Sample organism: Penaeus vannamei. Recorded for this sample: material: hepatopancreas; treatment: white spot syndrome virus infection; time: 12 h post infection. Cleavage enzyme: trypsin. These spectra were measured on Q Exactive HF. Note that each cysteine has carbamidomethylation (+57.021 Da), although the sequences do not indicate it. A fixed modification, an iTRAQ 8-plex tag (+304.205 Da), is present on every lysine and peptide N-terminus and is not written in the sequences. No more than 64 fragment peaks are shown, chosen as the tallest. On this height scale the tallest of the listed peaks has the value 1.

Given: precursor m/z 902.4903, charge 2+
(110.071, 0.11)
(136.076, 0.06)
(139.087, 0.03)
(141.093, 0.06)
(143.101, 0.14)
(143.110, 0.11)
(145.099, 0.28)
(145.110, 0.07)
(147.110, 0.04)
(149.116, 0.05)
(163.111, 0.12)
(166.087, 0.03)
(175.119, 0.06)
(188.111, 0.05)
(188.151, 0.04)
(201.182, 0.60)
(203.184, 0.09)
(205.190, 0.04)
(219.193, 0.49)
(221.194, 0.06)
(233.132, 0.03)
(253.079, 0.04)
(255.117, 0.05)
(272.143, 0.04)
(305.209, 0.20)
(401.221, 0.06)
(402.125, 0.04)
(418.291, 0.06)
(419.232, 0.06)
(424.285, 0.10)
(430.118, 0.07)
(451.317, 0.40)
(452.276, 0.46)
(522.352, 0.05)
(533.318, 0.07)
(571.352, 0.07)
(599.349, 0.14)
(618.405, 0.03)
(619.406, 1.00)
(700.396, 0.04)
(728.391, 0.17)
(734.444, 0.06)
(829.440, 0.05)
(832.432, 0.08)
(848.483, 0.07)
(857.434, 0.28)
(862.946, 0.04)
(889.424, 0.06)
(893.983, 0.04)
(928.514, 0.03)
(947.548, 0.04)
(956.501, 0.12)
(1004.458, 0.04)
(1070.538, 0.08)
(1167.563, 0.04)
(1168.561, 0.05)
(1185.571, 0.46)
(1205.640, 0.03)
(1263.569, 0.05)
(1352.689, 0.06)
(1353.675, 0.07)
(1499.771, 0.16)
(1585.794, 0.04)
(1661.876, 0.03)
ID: FFEEVNDPAK (confidence 99%)
Mods: only the fixed ones
Chemical formula: C69[13C]14H126N18[15N]2O24
Precursor error: -0.2 ppm
Matched intensity: 53%
Bonds covered: 9 of 9
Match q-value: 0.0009
Measured neutral mass: 1802.966 Da
Stretches of unproven order: none
Fragment ions: y1 at 451.317, y2 at 522.352, y3 at 619.406, y4 at 734.444, y5 at 848.483, y6 at 947.548, y8 at 1205.640, y9 at 1352.689, b1 at 452.276, b2 at 599.349, b3 at 728.391, b4 at 857.434, b5 at 956.501, b6 at 1070.538, b7 at 1185.571, b9 at 1353.675, b7-H2O at 1167.563, b7-NH3 at 1168.561, a1 at 424.285, a2 at 571.352, a3 at 700.396, a4 at 829.440, p-NH3(2+) at 893.983, cleaved tag at 305.209